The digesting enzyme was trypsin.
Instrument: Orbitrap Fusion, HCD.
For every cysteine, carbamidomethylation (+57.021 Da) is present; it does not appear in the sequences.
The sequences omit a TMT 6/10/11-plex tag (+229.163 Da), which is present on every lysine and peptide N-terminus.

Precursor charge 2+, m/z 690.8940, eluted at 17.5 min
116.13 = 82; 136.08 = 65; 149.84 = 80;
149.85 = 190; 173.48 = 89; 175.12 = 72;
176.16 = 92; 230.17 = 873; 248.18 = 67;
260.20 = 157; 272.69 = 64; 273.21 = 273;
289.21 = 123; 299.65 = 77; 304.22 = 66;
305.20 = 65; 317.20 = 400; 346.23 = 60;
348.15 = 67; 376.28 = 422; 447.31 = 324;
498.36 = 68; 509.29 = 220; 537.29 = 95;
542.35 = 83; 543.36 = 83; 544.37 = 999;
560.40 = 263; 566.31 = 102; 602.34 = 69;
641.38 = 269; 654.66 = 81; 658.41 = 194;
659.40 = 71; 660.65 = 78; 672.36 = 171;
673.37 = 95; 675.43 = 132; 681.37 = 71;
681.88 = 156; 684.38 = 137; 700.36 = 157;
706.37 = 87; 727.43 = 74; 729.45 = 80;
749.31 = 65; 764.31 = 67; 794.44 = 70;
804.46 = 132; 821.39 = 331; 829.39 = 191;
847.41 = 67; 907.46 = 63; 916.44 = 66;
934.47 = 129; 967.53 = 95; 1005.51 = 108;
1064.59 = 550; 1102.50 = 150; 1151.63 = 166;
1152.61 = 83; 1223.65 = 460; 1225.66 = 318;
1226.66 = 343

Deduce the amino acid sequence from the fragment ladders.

Neutral precursor mass: 1379.773 Da, from m/z 690.8940 at charge 2+.

Start at 19.018 (water plus a proton) and follow the y series from the C-terminus:
y1 376.28: +357.26 = K(+229.16)
y2 447.31: +71.03 = A
y3 560.40: +113.09 = L/I
y4 675.43: +115.03 = D
y5 804.46: +129.03 = E
y6 967.53: +163.07 = Y
y7 1064.59: +97.06 = P
Subtracting the last y ion from MH+: 316.19 = S with the terminal +229.16

From a start of one proton (1.007), the b ions read from the N-terminal end:
b1 317.20: +316.19 = S with the terminal +229.16
b? 706.37: +389.17 = unidentified residues
b? 821.39: +115.02 = D
b? 934.47: +113.08 = L/I
b? 1005.51: +71.04 = A
Last b ion to MH+ minus water: 357.26 = K(+229.16)

The sequence assigned to this spectrum is SPYEDIAK, and its computed mass is 1379.770 Da. The ladders do not distinguish L from I.

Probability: 99%
Fragment ions:
mz,ion
230.17,cleaved tag
1064.59,y7
376.28,y1
317.20,b1
821.39,b5
447.31,y2
560.40,y3
658.41,y4-NH3
681.88,precursor-H2O 2+
804.46,y5
675.43,y4
934.47,b6
289.21,a1
1005.51,b7
967.53,y6
706.37,b4
136.08,imm(Y)